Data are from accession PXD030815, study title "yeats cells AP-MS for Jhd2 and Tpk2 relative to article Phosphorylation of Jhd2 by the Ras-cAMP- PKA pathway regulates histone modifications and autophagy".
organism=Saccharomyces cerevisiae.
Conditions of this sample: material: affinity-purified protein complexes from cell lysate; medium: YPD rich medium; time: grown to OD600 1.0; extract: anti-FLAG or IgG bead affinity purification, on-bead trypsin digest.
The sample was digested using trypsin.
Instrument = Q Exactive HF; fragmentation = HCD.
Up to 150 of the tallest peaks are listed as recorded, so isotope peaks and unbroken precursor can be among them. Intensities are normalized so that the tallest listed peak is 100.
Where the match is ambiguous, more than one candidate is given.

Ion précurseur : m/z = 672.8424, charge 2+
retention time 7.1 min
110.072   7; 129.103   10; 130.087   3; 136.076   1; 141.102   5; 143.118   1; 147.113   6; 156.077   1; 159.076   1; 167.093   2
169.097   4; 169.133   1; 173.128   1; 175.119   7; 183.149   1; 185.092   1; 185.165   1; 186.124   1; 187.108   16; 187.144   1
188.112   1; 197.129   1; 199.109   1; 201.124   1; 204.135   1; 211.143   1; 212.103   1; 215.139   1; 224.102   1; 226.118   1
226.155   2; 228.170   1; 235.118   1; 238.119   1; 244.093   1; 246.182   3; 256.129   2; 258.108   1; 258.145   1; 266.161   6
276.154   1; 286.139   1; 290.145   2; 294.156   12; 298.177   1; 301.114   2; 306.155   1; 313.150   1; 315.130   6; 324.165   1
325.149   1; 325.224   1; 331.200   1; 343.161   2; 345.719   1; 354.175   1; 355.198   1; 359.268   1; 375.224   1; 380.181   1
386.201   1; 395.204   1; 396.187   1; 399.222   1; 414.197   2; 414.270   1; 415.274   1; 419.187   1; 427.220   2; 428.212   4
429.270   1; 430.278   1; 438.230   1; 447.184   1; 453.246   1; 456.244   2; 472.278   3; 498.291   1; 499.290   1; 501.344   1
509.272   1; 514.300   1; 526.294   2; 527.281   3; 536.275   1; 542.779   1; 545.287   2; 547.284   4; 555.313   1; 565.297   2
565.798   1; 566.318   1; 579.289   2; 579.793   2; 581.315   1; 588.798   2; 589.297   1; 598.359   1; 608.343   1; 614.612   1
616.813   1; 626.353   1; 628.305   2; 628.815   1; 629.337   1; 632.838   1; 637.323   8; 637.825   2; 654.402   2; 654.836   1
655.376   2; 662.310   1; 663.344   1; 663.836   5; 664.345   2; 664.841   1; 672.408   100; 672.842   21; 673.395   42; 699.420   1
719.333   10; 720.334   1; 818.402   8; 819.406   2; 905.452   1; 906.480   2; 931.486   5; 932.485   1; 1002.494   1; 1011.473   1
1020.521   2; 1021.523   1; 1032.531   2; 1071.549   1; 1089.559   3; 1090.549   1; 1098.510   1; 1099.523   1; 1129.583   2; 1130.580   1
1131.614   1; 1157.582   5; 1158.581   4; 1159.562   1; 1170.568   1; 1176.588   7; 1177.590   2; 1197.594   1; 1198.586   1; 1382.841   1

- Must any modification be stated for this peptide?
  Nope.

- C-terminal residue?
  Arginine (R).

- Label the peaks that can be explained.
  y1 175.119
y2 290.145
y3 419.187
y4 547.284
y5 662.310
y6 719.333
y7 818.402
y8 931.486
y9 1032.531
y10 1089.559
y10^2+ 545.287
y11 1176.588
y11^2+ 588.798
y12^2+ 637.323
b2 169.097
b3 256.129
b4 313.150
b5 414.197
b6 527.281
b7 626.353
b12 1170.568
y10-H2O 1071.549
y10-H2O^2+ 536.275
y11-NH3 1159.562
y11-H2O^2+ 579.793
y12-NH3^2+ 628.815
b3-H2O 238.119
b5-H2O 396.187
b6-H2O 509.272
b7-H2O 608.343
a2 141.102
a5 386.201
a6 499.290
a7 598.359
parent-H2O^2+ 663.836
parent^2+ 672.842
internal PSGT 343.161
internal PSGTL 456.244
internal PSGTLV 555.313
y11^2+ isotope 589.297
y12^2+ isotope 637.825
y6 isotope 720.334
y7 isotope 819.406
y8 isotope 932.485
y11 isotope 1177.590

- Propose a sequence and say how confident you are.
  APSGTLVGDKEDR [very high]

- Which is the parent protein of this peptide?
  Oxysterol-binding protein homolog 4 (KES1, P35844), residues 398 to 410.

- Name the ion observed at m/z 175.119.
  Peak at m/z 175.119, assigned y1: the last residue (R), charge 1+.

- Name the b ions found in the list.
  b2, b3, b4, b5, b6, b7 and b12.